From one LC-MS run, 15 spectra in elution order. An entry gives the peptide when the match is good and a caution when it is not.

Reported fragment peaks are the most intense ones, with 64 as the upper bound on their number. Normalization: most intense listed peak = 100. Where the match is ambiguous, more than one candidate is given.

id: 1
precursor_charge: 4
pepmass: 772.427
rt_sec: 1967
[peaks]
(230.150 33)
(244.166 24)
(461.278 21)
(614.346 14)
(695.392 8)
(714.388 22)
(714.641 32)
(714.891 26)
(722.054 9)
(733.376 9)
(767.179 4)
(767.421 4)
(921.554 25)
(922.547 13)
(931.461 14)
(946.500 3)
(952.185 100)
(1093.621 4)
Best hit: TKPEQEKPAKTAEAGKPAQATPQQPVKPK via the M+3 peak
Certainty: 55%
Runners-up: something else (confidence 45%)
Matched peaks: 244.17 y2; 921.55 y8; 461.28 y8++; 695.39 y13++; 952.19 y27+++; 714.39 y27++++; 230.15 b2; 767.18 precursor-H2O++++; 767.42 precursor-NH3++++; 714.64 y27++++ 13C; 714.89 y27++++ 13C2

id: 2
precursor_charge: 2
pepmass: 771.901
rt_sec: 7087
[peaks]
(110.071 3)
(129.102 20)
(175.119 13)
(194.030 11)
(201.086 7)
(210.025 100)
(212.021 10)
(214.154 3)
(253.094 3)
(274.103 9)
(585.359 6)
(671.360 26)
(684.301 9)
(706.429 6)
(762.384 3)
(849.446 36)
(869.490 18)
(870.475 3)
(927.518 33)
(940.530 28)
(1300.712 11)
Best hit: AETGDKAYTFIAVR via the M+1 peak
Certainty: 90%
Intensity explained: 31%
Protein match: NH(3)-dependent NAD(+) synthetase (nadE, Q88DF6)
Residues the ladder does not order: A1-E2, T3-K6, T9-V13
Matched peaks: 175.12 y1; 706.43 y6; 869.49 y7; 940.53 y8; 671.36 y12++; 201.09 b2; 762.38 precursor-H2O++; 274.10 int(TGD)

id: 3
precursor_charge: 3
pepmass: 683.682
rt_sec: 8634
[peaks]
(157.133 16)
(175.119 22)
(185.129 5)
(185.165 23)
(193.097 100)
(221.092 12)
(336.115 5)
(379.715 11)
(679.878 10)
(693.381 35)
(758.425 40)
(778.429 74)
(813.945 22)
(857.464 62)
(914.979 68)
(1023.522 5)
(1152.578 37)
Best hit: GYDSAGLAVLTQN(+0.98)GELQRR
Certainty: 90%
Intensity explained: 86%
Protein match: Glutamine--fructose-6-phosphate aminotransferase [isomerizing] (glmS, Q88BX8)
Residues the ladder does not order: G1-Y2, G6-L7, A8-N13, G14-R18
Matched peaks: 175.12 y1; 758.43 y6; 379.72 y6++; 693.38 y12++; 778.43 y14++; 813.95 y15++; 857.46 y16++; 914.98 y17++; 221.09 b2; 336.12 b3; 193.10 a2; 157.13 int(LA-CO); 185.13 int(LA)

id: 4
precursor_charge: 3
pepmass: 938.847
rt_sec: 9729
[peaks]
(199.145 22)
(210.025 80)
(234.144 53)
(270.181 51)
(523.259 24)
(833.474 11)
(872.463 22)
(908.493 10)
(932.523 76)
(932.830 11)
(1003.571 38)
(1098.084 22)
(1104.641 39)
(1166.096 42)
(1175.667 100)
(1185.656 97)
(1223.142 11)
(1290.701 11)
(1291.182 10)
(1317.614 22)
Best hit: VVAVLHDKQQYGEGIATAVKQTLESK via the M+2 peak
Certainty: 90%
Intensity explained: 58%
Protein match: Branched-chain amino acids ABC transporter-periplasmic leucine binding subunit (livK, Q88NR4)
Residues the ladder does not order: V4-L5, H6-I15, K20-E24, S25-K26
Matched peaks: 234.14 y2; 833.47 y7; 932.52 y8; 1003.57 y9; 1104.64 y10; 1175.67 y11; 1166.10 y21++; 199.15 b2; 270.18 b3

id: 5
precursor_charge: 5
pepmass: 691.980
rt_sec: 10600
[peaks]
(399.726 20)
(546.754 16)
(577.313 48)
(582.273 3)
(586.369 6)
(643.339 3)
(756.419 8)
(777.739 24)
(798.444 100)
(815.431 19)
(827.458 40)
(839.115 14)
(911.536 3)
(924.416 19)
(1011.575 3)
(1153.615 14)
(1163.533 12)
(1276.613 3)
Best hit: KTQVDALAIAIGTSHGAYKFTKPPTGDVLAIDR via the M+1 peak
Certainty: 60%
Runners-up: something else (confidence 40%)
Matched peaks: 1153.62 y11; 577.31 y11++; 777.74 y22+++; 815.43 y23+++; 839.12 y24+++; 643.34 b6; 756.42 b7; 827.46 b8; 1011.58 b10

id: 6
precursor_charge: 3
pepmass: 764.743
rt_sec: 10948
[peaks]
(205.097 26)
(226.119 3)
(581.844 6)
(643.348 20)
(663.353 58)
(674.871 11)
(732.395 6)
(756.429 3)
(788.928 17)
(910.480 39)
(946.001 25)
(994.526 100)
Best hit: FGVPAGWLDADRHILPVNGTR via the M+1 peak
Certainty: 99%
Intensity explained: 100%
Protein match: N-succinyl-L,L-diaminopimelate aminotransferase alternative (dapC, Q88MI3)
Residues the ladder does not order: F1-G2, G6-W7, A10-D11, R12-I14, P16-R21
Matched peaks: 643.35 y6; 756.43 y7; 581.84 y10++; 674.87 y12++; 732.40 y13++; 788.93 y14++; 910.48 y16++; 946.00 y17++; 994.53 y18++; 663.35 y18+++; 205.10 b2; 226.12 int(PAG)

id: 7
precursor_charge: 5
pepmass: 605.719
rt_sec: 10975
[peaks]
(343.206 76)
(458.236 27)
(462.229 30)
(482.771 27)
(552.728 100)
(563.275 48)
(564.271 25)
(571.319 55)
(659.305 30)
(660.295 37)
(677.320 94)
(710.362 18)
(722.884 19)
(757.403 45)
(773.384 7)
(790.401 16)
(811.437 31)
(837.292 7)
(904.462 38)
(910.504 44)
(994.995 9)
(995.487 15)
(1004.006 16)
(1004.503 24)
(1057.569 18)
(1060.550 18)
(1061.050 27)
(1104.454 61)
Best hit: VTEGRPHVVDMIKNDEVSLIINTTEGR via the M+2 peak
Certainty: 60%
Runners-up: something else (confidence 40%)
Matched peaks: 462.23 y4; 563.28 y5; 677.32 y6; 790.40 y7; 1004.01 b18++; 1060.55 b19++; 659.31 y6-H2O; 660.30 y6-NH3; 773.38 y7-NH3; 722.88 b13-H2O++; 995.00 b18-H2O++; 995.49 b18-NH3++; 1004.50 b18++ 13C; 1061.05 b19++ 13C

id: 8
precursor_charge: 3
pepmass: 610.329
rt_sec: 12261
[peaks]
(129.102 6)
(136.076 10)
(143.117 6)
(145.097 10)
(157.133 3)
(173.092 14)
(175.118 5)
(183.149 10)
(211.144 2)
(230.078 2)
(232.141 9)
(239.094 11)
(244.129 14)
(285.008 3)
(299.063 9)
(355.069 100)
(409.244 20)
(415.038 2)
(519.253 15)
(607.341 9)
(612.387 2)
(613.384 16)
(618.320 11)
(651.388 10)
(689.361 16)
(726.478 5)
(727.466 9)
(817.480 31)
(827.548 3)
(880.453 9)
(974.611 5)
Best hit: NDPKSPIAGMPILEAFK via the M+1 peak
Certainty: 90%
Intensity explained: 21%
Protein match: NAD(P) transhydrogenase subunit beta (pntB, Q88RH4)
Residues the ladder does not order: N1-D2, P3-G9, P11-I12, L13-K17
Matched peaks: 607.34 y5; 817.48 y7; 409.24 y7++; 230.08 b2; 880.45 b9; 129.10 y1-H2O

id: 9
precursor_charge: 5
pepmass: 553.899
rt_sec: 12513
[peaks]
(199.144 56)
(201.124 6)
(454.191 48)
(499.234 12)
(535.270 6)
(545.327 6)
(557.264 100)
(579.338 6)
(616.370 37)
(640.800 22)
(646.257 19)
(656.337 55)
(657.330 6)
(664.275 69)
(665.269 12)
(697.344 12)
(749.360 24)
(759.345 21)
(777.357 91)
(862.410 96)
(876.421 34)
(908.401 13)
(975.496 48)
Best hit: ERGVDVLEMHNLLTDIVQNKEALK via the M+1 peak
Certainty: 60%
Runners-up: something else (confidence 40%)
Matched peaks: 579.34 y10++; 557.26 b5; 656.34 b6; 640.80 b11++; 697.34 b12++

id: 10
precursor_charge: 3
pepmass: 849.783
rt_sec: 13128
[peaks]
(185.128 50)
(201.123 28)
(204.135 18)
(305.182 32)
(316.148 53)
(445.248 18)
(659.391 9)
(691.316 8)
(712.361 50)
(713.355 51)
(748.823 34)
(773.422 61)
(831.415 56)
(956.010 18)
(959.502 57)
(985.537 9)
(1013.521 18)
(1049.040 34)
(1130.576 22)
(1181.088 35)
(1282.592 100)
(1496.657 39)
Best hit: ALTYAN(+0.98)GRPSLQAELWNTIAQAR via the M+2 peak
Certainty: 90%
Intensity explained: 43%
Protein match: Uncharacterized protein (PP_4682, Q88DY6)
Residues the ladder does not order: A1-L2, G7-L15, N17-I19, A20-R23
Matched peaks: 445.25 y4; 773.42 y7; 959.50 y8; 956.01 y17++; 1013.52 y18++; 1049.04 y19++; 1130.58 y20++; 1181.09 y21++; 185.13 b2; 201.12 int(SL)

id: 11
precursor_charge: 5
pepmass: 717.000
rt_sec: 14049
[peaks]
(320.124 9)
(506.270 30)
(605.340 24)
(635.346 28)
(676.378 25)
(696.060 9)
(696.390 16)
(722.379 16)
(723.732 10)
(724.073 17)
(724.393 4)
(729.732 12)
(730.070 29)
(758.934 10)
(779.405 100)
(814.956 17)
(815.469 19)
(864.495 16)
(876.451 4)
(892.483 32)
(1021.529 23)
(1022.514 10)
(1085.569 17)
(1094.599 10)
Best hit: AKAPPLDLKAPGLHMVLFADTLGSLEIGSPVTYR via the M+3 peak
Certainty: 60%
Runners-up: something else (confidence 40%)
Matched peaks: 635.35 y5; 722.38 y6; 779.41 y7; 892.48 y8; 1021.53 y9; 696.39 y13++; 696.06 b20+++; 729.73 b21+++; 676.38 b7-NH3; 1085.57 b21-NH3++; 730.07 b21+++ 13C

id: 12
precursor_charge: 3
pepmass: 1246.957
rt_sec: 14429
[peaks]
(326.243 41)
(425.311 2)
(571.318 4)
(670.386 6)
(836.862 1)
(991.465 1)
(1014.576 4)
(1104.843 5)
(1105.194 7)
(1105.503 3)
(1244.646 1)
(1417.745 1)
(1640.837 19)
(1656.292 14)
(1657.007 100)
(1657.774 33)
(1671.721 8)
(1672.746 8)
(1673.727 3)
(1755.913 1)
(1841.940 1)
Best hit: LIVVPSGMDAADDYIVEHAVPGELVIC(+57.02)SDVPLADR via the M+3 peak
Certainty: 30%
Runners-up: LIVVPSGMDAADDYLVEHAVPGELVIC(+57.02)SDVPLADR via the M+3 peak (confidence 30%); something else (confidence 40%)
Leucine and isoleucine cannot be told apart here.
Matched peaks under the best match: 571.32 y5; 670.39 y6; 1244.65 y11; 1640.84 y15; 1656.29 y31++; 326.24 b3; 425.31 b4

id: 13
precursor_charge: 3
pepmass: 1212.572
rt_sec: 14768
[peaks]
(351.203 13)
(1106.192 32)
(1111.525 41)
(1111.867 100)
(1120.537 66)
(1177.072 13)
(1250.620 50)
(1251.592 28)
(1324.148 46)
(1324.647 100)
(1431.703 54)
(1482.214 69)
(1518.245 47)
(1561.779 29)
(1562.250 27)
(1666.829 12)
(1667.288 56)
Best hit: TSNPN(+0.98)SATSQFFINVADNDFLNPGRDAGYAVFGK
Certainty: 50%
Runners-up: TSN(+0.98)PNSATSQFFINVADNDFLNPGRDAGYAVFGK (confidence 5%); something else (confidence 45%)
Matched peaks under the best match: 351.20 y3; 1120.54 y21++; 1177.07 y22++; 1250.62 y23++; 1324.15 y24++; 1431.70 y26++; 1482.21 y27++; 1667.29 y31++; 1111.87 y31+++; 1111.53 y21-H2O++; 1324.65 y24++ 13C

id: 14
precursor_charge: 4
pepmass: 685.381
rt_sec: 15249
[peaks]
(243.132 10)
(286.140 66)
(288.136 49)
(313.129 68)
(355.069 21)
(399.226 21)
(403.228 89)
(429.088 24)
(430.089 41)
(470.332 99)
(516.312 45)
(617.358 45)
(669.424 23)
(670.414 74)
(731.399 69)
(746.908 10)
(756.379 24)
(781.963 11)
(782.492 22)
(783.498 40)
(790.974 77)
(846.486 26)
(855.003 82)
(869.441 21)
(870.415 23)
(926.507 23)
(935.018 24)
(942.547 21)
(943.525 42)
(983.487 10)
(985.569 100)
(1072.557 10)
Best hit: VGEILDELC(+57.02)QGTLRPVLLNTILDR via the M+1 peak
Certainty: 90%
Intensity explained: 47%
Protein match: Glutarate 2-hydroxylase (glaH, Q88IU0)
Residues the ladder does not order: V1-E3, L5-E7, G11-L18, L22-R24
Matched peaks: 403.23 y3; 516.31 y4; 617.36 y5; 731.40 y6; 790.97 y14++; 855.00 y15++; 935.02 y16++; 286.14 b3; 399.23 b4; 756.38 b7; 781.96 y14-H2O++; 846.49 y15-NH3++; 926.51 y16-NH3++; 243.13 int(EI)

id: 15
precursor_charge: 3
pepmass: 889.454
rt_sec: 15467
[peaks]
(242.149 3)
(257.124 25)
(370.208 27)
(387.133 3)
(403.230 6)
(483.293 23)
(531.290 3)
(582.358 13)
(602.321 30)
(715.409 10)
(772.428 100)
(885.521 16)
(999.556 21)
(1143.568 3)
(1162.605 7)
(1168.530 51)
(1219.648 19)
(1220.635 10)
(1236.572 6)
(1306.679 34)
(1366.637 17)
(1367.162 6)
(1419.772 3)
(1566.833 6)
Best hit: GAQLLVC(+57.02)PEMFLSGYNIGLAQVER via the M+1 peak
Certainty: 99%
Intensity explained: 79%
Protein match: 5-aminopentanamidase (davA, Q88QV2)
Residues the ladder does not order: G1-Q3, C7-M10, V22-R24
Matched peaks: 403.23 y3; 531.29 y4; 602.32 y5; 715.41 y6; 772.43 y7; 885.52 y8; 999.56 y9; 1162.61 y10; 1219.65 y11; 1306.68 y12; 1419.77 y13; 1566.83 y14; 257.12 b3; 370.21 b4; 483.29 b5; 582.36 b6; 242.15 int(QL); 387.13 int(C(+57.02)PE)

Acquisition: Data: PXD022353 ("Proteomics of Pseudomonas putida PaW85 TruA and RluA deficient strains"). Taxon: Pseudomonas putida KT2440. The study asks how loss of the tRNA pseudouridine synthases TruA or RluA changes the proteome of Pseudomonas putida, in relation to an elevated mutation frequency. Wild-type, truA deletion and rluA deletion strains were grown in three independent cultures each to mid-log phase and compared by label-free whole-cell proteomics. The sample: strain: PaW85 (KT2440 isogenic); material: whole cells; genotype: truA deletion; medium: M9 glucose + casamino acids; time: mid-log phase. Digestion of the proteins employed trypsin. Instrument | LTQ Orbitrap XL.